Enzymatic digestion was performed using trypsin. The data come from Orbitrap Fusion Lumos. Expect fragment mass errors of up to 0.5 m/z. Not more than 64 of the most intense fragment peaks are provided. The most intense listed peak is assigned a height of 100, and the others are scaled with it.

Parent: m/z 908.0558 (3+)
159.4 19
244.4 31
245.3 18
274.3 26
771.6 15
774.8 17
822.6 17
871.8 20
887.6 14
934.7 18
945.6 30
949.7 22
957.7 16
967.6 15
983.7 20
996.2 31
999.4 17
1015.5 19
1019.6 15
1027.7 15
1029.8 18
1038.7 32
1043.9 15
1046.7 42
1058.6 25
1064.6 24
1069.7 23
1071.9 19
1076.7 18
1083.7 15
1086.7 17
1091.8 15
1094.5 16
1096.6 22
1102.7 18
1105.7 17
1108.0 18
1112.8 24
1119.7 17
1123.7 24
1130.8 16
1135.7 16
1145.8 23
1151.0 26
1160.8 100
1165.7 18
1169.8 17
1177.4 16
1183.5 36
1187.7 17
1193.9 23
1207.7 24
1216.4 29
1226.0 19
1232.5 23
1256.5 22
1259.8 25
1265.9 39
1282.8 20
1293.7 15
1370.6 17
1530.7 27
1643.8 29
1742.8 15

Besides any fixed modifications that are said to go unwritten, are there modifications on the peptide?
Yes, this peptide has carbamidomethylation on C12, carbamidomethylation on C15 and carbamidomethylation on C22.

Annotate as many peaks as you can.
- b3, 274.3
- y12 2+, 822.6
- y13 2+, 871.8
- y14 2+, 945.6
- y7, 967.6
- y15 2+, 996.2
- y16 2+, 1046.7
- y18 2+, 1160.8
- y9, 1256.5
- y20 2+, 1282.8
- y10, 1370.6
- y11, 1530.7
- y12, 1643.8
- y13, 1742.8

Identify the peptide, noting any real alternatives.
SADEPMTTFVLC[+57.0215]NEC[+57.0215]GNRWKFC[+57.0215] (prob. 99%)

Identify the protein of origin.
Transcription elongation factor (TCEA3, A0ABM5ERP4), residues 326 to 347.

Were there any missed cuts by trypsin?
The chain stayed uncut after R18 and K20, which makes 2.

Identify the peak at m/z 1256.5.
What appears at m/z 1256.5 is y9, namely the last 9 residues (ECGNRWKFC), charge 1+.